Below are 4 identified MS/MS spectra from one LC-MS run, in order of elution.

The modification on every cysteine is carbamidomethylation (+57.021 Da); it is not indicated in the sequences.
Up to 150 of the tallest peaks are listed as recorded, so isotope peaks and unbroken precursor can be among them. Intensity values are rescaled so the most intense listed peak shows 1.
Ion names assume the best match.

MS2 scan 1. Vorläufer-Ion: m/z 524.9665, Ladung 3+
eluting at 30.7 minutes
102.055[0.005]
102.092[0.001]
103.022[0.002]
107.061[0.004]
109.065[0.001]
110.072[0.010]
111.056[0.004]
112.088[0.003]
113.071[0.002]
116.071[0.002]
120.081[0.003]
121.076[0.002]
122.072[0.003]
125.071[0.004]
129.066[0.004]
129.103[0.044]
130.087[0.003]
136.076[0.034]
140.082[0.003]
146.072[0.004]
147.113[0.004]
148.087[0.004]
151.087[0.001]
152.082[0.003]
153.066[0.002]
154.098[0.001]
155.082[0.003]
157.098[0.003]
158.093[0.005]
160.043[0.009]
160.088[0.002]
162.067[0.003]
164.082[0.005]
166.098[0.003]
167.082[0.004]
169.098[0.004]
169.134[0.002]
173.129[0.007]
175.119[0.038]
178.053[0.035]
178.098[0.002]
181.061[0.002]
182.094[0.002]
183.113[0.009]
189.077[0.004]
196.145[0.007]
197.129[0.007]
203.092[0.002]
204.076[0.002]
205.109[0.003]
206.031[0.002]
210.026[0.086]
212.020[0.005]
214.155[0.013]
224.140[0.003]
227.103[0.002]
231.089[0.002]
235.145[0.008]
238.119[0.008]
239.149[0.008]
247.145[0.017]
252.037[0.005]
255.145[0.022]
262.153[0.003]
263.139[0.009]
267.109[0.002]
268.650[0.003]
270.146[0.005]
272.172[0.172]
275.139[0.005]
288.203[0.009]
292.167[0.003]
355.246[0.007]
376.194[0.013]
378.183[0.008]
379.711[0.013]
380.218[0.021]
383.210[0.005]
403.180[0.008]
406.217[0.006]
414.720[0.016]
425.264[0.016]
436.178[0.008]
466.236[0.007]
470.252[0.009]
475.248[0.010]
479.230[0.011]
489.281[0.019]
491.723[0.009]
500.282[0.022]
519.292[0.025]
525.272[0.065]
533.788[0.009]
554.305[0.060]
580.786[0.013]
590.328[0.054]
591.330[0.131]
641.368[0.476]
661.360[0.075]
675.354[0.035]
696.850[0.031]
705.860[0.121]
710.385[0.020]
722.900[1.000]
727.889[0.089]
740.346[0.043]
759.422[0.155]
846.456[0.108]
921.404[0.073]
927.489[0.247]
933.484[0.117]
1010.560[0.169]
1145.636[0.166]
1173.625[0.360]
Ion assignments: y1 at 175.12, y2 at 272.17, y4 at 500.28, y9 at 927.49, y12²⁺ at 641.37, y13²⁺ at 722.90, b2 at 292.17, y1-NH3 at 158.09, y2-NH3 at 255.15, y10-NH3²⁺ at 533.79, b2-NH3 at 275.14, precursor-NH3³⁺ at 519.29, int GV-CO at 129.10, int GV at 157.10, int EP at 227.10, int YV-CO at 235.15, int YV at 263.14, int VVR at 355.25, imm E at 102.06, imm R-NH3 at 112.09, imm Y at 136.08
Peptide matches:
1) KYVVRPSSGVVEPR, probable
Modifications: none; Theoretical neutral mass: 1571.8784 Da; Order not shown by the fragments: V3-R5, P6-V10, V11-E12

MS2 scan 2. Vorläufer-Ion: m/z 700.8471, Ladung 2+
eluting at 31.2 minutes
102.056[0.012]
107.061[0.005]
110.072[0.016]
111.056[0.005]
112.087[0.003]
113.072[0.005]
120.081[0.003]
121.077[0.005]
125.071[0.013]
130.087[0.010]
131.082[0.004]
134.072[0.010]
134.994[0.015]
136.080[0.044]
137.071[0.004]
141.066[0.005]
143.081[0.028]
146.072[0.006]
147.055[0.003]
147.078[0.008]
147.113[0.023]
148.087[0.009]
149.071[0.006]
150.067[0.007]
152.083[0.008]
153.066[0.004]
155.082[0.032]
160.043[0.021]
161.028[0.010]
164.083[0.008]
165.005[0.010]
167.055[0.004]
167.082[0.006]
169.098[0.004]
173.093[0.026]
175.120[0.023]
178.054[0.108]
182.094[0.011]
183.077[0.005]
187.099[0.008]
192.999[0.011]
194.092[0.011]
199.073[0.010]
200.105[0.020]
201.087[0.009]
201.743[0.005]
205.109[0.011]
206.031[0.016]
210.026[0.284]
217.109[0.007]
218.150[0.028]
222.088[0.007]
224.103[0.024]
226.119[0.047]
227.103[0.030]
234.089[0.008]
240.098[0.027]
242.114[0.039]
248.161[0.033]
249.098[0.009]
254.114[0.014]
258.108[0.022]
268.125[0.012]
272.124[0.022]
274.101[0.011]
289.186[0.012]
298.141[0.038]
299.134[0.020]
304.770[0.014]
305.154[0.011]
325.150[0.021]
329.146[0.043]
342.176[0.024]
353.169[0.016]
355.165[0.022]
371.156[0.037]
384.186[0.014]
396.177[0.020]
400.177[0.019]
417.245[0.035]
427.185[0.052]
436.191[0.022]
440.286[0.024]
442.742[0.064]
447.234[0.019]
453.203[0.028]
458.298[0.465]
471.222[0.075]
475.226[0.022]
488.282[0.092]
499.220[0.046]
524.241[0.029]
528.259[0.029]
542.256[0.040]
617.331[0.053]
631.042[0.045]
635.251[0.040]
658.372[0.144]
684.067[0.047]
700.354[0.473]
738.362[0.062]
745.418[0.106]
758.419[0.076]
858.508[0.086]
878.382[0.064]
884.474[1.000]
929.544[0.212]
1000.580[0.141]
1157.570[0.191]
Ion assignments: y1 at 147.11, y2 at 248.16, y4 at 458.30, y6 at 658.37, y8 at 884.47, y8²⁺ at 442.74, y11 at 1157.57, b2 at 173.09, y1-NH3 at 130.09, y4-H2O at 440.29, b2-H2O at 155.08, b3-H2O at 226.12, b6-H2O at 499.22, int EA-H2O at 183.08, int EA at 201.09, int EP at 227.10, int PEA at 298.14, int GSEP at 371.16, int EPEA at 427.19, imm E at 102.06
Peptide matches:
1) ATAGSEPEAEPLTK, confident
Modifications: none; Theoretical neutral mass: 1399.6831 Da; Order not shown by the fragments: A1-T2, G4-E6, P7-E8, A9-E10, P11-L12

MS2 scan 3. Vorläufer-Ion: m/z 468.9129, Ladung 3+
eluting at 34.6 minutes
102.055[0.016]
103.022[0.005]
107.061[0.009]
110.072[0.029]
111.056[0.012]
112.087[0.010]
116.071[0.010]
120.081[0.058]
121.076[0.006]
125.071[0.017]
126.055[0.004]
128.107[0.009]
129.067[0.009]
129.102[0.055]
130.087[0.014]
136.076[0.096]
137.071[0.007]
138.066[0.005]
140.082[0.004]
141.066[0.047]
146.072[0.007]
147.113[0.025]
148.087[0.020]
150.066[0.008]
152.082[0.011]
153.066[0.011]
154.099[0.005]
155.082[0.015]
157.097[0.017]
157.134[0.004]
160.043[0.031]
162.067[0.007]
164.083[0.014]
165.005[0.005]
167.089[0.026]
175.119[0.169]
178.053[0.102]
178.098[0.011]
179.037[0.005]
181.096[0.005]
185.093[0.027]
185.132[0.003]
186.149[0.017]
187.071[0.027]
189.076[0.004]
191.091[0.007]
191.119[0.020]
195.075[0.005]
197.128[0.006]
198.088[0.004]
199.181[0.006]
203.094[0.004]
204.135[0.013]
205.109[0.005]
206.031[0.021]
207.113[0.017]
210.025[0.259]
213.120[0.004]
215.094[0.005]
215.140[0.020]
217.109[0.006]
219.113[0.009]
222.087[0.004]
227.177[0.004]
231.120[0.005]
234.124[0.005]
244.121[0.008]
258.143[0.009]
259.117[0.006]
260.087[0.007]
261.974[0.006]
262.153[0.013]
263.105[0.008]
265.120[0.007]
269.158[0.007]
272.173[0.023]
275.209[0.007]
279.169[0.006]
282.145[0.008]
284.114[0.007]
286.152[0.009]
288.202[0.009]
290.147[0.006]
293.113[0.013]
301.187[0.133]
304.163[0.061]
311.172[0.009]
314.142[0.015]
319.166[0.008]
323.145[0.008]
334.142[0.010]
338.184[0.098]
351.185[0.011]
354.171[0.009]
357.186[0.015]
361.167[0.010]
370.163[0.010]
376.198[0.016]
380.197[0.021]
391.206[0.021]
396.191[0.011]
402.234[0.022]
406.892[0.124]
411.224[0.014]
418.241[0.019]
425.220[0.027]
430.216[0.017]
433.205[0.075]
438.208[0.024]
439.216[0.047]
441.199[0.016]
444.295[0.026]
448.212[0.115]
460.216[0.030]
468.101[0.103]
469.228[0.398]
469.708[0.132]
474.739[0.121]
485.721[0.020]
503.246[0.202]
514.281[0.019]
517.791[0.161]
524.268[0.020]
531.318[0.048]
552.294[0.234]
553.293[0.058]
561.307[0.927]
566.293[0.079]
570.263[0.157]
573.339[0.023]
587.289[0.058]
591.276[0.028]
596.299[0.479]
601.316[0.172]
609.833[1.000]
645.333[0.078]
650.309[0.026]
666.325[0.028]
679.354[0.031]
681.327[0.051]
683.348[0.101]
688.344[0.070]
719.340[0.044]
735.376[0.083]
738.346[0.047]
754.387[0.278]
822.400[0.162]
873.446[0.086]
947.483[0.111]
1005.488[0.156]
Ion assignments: y1 at 175.12, y2 at 290.15, y3 at 418.24, y8²⁺ at 517.79, y9²⁺ at 561.31, y10²⁺ at 609.83, y10³⁺ at 406.89, b2 at 187.07, y10-NH3²⁺ at 601.32, int RAE at 357.19, int SFR at 391.21, int PSFRAE at 688.34, imm E at 102.06, imm R-NH3 at 112.09, imm F at 120.08
Peptide matches:
1) ADPSFRAELKDR, confident
Modifications: none; Theoretical neutral mass: 1403.7157 Da; Order not shown by the fragments: A1-D2, F5-L9

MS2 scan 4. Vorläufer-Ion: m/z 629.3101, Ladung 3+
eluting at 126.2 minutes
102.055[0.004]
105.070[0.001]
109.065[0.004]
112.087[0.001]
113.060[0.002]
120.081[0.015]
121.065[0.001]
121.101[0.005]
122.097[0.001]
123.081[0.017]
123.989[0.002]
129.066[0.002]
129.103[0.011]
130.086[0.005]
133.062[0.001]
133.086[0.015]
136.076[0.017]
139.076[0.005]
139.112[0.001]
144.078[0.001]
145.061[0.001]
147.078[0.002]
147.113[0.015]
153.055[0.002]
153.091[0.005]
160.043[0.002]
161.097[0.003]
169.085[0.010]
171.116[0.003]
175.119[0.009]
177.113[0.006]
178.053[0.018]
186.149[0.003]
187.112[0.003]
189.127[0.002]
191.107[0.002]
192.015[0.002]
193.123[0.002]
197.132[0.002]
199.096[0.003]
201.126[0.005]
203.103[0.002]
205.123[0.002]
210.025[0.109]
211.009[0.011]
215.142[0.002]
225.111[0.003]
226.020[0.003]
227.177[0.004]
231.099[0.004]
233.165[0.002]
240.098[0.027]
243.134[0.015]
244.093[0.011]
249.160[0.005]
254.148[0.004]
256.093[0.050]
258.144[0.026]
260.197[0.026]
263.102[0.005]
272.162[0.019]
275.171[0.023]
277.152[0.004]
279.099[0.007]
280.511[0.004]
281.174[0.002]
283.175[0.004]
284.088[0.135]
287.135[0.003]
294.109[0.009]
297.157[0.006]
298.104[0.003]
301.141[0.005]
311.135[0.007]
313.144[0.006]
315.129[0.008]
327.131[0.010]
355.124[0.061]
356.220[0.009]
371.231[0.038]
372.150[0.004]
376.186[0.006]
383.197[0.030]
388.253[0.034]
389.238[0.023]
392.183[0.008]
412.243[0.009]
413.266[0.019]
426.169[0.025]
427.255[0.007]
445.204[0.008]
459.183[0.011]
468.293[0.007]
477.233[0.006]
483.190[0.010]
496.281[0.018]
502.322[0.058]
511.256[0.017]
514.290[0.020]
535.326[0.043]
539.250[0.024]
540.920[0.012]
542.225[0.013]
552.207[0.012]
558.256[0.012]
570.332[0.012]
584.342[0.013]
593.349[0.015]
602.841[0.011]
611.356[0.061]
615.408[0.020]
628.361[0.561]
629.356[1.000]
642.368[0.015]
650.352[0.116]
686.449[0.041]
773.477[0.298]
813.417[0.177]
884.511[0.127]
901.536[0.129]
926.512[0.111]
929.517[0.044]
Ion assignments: y1 at 147.11, y2 at 275.17, y3 at 388.25, y4 at 535.33, y5 at 650.35, y6 at 813.42, y7 at 926.51, b2 at 145.06, b5 at 459.18, b6 at 558.26, y1-H2O at 129.10, y1-NH3 at 130.09, y2-NH3 at 258.14, y3-NH3 at 371.23, int AVT-H2O at 254.15, int AVT at 272.16, int DQA at 315.13, int DFI at 376.19, int LYD at 392.18, int YDF at 426.17, int LYDF at 539.25, imm E at 102.06, imm F at 120.08, imm Y at 136.08
Peptide matches:
1) GSDQAVTATELYDFIQK, confident
Modifications: none; Theoretical neutral mass: 1884.9105 Da; Order not shown by the fragments: G1-S2, D3-A5, T7-E10

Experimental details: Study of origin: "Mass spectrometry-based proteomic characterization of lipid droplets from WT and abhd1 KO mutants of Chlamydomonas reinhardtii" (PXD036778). Organism of origin: Chlamydomonas reinhardtii. Lipid droplets were isolated from nitrogen-starved Chlamydomonas reinhardtii wild type and two abhd1 insertional knockout mutants. Label-free proteomics compares the LD protein composition between the mutants and wild type, with three replicates each. Lipid droplets isolated by sucrose gradient flotation from French-press lysed N-starved cells, detergent and salt washed, trypsin digested, nanoLC-MS/MS on Q Exactive HF, label-free. Conditions of this sample: material: isolated lipid droplets; treatment: nitrogen starvation; genotype: abhd1-1 knockout. The peptides result from digestion with trypsin. Source instrument: Q Exactive HF.